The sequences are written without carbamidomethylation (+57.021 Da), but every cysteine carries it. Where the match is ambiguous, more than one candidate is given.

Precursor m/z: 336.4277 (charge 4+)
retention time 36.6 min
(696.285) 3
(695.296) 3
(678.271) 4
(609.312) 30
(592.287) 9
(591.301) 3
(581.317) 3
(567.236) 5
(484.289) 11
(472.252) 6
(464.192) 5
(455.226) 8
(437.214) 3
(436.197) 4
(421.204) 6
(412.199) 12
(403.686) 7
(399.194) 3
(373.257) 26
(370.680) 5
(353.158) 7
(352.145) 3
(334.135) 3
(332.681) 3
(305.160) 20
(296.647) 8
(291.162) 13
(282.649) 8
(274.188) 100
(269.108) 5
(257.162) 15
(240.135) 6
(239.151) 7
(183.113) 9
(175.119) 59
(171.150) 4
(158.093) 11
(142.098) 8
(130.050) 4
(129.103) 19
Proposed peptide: KQSQHMTEVVR
Est. probability: 0.99
Modifications: none
Molecular formula: C55H95N19O18S
Calculated monoisotopic mass: 1341.6823 Da
Precursor mass error: -0.5 ppm
Share of listed intensity explained: 76%
Backbone bonds with an ion: 8 of 10
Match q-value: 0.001
Species: Homo sapiens
Observed mass: 1341.682 Da
Termini: one end was not made by the enzyme
Order not fixed by the main ion series: K1-Q2, S3-Q4
Fragment assignments:
158.093  y1-NH3
175.119  y1
239.151  b2-H2O
240.135  b2-NH3
257.162  b2
269.108  int(HM)
274.188  y2
296.647  b5-NH3(2+)
305.160  b5(2+)
353.158  int(SQH)
370.680  b6(2+)
373.257  y3
412.199  b7-H2O(2+)
421.204  b7(2+)
455.226  b4-NH3
472.252  b4
484.289  y4-H2O
581.317  a5
591.301  b5-H2O
592.287  b5-NH3
609.312  b5

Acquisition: organism=Homo sapiens. Proteins were subjected to digestion with trypsin. How were the ions fragmented? By HCD.